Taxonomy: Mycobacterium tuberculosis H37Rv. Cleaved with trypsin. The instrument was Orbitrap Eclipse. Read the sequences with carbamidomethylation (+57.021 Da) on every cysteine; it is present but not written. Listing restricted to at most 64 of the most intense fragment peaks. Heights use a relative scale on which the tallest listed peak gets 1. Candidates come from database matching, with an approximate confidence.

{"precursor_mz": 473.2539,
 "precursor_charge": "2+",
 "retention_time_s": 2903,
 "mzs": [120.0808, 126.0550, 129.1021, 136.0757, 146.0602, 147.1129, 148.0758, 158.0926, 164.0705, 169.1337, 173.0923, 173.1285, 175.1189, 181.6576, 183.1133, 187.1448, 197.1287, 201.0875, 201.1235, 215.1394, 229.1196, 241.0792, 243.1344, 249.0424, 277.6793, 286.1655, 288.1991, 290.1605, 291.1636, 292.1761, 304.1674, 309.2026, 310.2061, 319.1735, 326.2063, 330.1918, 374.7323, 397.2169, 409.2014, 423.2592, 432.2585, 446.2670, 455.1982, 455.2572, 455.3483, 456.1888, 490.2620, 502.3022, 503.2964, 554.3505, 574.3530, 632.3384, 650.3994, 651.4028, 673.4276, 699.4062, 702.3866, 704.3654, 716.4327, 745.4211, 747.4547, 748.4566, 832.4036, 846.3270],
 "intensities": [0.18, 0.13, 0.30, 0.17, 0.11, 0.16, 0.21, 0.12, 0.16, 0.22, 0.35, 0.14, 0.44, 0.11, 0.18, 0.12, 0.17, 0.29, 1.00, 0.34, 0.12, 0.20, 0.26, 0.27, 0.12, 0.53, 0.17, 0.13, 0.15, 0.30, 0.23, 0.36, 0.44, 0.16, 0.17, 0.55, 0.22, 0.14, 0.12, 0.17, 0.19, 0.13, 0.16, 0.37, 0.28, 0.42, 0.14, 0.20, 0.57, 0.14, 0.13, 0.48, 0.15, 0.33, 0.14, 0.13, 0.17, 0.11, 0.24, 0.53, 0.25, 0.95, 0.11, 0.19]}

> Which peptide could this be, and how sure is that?
AELEALGSR, secure

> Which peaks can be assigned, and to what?
y1-NH3 = 158.0926; a2 = 173.0923; y1 = 175.1189; b2 = 201.0875; y3 = 319.1735; y4 = 432.2585; y5 = 503.2964; y6 = 632.3384; y7 = 745.4211

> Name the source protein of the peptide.
Possible acyl-CoA dehydrogenase FadE36 (fadE36, O69727), residues 119 to 127.